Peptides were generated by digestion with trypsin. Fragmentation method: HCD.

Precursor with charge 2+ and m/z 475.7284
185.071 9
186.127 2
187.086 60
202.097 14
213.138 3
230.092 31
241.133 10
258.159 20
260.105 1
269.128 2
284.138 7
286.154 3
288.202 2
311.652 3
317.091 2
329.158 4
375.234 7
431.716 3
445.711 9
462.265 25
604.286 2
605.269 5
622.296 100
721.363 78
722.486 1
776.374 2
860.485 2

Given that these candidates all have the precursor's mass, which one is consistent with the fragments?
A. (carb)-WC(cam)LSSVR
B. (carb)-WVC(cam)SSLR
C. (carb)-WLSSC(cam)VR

The answer is (carb)-WVC(cam)SSLR, option B.

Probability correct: 99%
Matched peaks: a1+ = 202.097, b1+ = 230.092, VC(cam) internal = 260.105, y2+ = 288.202, y5++ = 311.652, b2+ = 329.158, y3+ = 375.234, y4+ = 462.265, y5-H2O+ = 604.286, y5-NH3+ = 605.269, y5+ = 622.296, y6+ = 721.363